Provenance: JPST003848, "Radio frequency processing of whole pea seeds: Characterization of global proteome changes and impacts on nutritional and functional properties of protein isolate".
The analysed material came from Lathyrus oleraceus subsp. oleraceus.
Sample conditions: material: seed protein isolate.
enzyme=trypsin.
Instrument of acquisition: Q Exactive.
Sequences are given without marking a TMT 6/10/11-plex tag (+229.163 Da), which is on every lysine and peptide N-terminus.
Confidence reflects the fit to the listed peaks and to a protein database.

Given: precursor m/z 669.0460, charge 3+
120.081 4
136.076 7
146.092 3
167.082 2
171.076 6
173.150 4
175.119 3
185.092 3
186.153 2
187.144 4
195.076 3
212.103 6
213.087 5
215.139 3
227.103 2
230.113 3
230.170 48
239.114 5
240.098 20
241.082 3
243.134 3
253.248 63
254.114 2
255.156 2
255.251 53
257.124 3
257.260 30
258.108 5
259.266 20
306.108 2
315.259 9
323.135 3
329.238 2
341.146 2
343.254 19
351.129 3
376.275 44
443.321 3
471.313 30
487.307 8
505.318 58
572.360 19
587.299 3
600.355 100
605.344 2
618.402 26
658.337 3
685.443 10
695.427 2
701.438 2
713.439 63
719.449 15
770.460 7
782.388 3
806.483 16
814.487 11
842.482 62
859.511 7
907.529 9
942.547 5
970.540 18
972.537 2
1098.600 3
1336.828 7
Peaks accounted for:
376.275 y1
505.318 y2
618.402 y3
719.449 y4
806.483 y5
907.529 y6
343.254 b1
471.313 b2
600.355 b3
713.439 b4
842.482 b5
970.540 b6
1098.600 b7
487.307 y2-H2O
701.438 y4-H2O
695.427 b4-H2O
315.259 a1
443.321 a2
572.360 a3
685.443 a4
814.487 a5
942.547 a6
187.144 internal TL-CO
212.103 internal QT-H2O
215.139 internal TL
230.113 internal QT
240.098 internal QE-H2O
243.134 internal EL
257.124 internal QQ
258.108 internal QE
230.170 cleaved tag
Peptide matches:
- IQELEQQTSTLEK [0.99]
Chemical formula: C81[13C]8H151N19[15N]2O30
Monoisotopic mass: 2004.1145 Da
Matched intensity: 70%
Source protein: Uncharacterized protein (KIW84_074098, A0A9D4VSV0)
Organism: Pisum sativum